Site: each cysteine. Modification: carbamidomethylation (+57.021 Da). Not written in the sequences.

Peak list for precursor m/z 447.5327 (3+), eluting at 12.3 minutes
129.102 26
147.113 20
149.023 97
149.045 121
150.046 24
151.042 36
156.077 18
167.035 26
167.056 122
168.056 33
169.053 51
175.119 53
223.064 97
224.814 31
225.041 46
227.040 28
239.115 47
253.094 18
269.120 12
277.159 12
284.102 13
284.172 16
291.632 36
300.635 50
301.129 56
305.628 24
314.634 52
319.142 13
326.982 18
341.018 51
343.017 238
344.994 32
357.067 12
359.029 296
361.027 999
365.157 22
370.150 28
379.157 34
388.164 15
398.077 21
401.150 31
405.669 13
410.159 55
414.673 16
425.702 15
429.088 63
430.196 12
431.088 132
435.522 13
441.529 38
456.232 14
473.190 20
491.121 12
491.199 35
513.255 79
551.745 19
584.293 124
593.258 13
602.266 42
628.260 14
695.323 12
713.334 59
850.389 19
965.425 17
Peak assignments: 175.119: y1 +R, 456.232: y4 +SGH, 513.255: y5 +G, 584.293: y6 +A, 713.334: y7 +E, 850.389: y8 +H, 425.702: y8 2+, 965.425: y9 +D, 551.745: y10 2+ +H, 602.266: y11 2+ +T, 239.115: b2 +HT, 491.199: b4 +HD, 628.260: b5 +H, 314.634: b5 2+, 379.157: b6 2+ +E, 414.673: b7 2+ +A, 695.323: y7-H2O, 593.258: y11-H2O 2+, 473.190: b4-H2O, 305.628: b5-H2O 2+, 370.150: b6-H2O 2+, 405.669: b7-H2O 2+, 441.529: p-H2O 3+
Match: HTHDHEAGSGHR (99%)
Mods: none
Mass error: -0.3 ppm
Cleavages seen: 9 of 11
From protein: Cystatin fetuin-B-type domain-containing protein (A0A8P4G3X5)
Cleavage: one end was not made by the enzyme

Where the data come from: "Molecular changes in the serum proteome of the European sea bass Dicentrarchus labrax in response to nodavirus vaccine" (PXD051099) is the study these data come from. The origin of the sample is Dicentrarchus labrax. Sample details: material: blood serum. Proteolysis: trypsin. Spectrometer: Orbitrap Exploris 480.